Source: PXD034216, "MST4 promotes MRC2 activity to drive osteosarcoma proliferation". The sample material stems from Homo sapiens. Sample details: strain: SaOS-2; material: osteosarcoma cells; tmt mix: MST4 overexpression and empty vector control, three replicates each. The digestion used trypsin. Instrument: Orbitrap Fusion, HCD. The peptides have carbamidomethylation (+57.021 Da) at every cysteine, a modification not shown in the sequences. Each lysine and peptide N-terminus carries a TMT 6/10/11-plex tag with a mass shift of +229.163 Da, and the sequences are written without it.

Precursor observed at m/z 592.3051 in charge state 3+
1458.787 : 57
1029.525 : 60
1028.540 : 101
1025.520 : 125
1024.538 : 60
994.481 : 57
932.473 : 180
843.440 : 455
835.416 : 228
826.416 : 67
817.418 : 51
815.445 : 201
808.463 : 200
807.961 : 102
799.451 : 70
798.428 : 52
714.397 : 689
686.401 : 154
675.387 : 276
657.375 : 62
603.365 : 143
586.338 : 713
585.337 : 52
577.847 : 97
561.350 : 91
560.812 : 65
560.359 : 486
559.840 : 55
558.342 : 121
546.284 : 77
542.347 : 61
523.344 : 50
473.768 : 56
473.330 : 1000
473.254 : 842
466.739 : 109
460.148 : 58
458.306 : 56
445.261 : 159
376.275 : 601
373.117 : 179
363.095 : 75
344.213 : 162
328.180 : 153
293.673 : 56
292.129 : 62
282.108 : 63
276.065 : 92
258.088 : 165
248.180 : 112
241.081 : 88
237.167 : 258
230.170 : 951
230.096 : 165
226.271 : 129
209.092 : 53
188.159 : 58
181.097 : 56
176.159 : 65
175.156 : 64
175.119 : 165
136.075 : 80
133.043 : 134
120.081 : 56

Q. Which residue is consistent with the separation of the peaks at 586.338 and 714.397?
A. The interval measures 128.059 and matches glutamine (Q), residue mass 128.059.

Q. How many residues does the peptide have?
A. 11 residues long.

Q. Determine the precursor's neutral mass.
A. 1773.893 Da; that is (m/z − 1.00728) times 3.

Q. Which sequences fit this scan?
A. NELQEPCDSPK (confidence 99%)

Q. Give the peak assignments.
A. 133.043 = imm. C(cam); 230.096 = internal-PC-CO; 230.170 = tag ion; 237.167 = y2^2; 258.088 = internal-PC; 276.065 = internal-CD; 344.213 = b1; 363.095 = internal-CDS; 373.117 = internal-PCD; 376.275 = y1; 445.261 = a2; 460.148 = internal-PCDS; 466.739 = y6^2; 473.254 = b2; 473.330 = y2; 542.347 = y3-H2O; 558.342 = a3; 560.359 = y3; 586.338 = b3; 657.375 = y4-H2O; 675.387 = y4; 686.401 = a4; 714.397 = b4; 815.445 = a5; 826.416 = b5-NH3; 835.416 = y5; 843.440 = b5; 932.473 = y6